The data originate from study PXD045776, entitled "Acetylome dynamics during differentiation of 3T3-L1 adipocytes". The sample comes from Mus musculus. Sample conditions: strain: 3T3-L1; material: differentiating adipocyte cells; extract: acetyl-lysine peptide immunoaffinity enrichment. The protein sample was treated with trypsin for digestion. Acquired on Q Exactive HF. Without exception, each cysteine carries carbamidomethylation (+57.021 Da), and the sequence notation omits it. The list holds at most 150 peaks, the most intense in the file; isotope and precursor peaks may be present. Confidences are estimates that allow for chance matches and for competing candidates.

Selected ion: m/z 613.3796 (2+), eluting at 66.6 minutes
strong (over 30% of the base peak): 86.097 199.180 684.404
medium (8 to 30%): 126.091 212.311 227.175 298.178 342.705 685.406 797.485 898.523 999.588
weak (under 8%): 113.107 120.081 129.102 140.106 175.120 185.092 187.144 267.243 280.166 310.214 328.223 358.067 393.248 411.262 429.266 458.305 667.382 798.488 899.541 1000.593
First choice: LLTTLPEK(prop)VR
How sure: fairly confident, 90%
Runners-up: -
Calculated mass: 1224.7442 Da
Error: +0.4 ppm
Intensity explained: 76%
Taxon: Mus musculus
Precursor neutral mass: 1224.745 Da
Cleavage: one end was not made by the enzyme
Residues the ladder does not order: P6-E7, K8-V9
Peak identities: 86.097 -> imm L/I, 175.120 -> y1, 199.180 -> a2, 227.175 -> b2, 310.214 -> b3-H2O, 328.223 -> b3, 342.705 -> y5²⁺, 411.262 -> b4-H2O, 429.266 -> b4, 458.305 -> y3, 667.382 -> y5-NH3, 684.404 -> y5, 685.406 -> y5 iso1, 797.485 -> y6, 798.488 -> y6 iso1, 898.523 -> y7, 999.588 -> y8, 1000.593 -> y8 iso1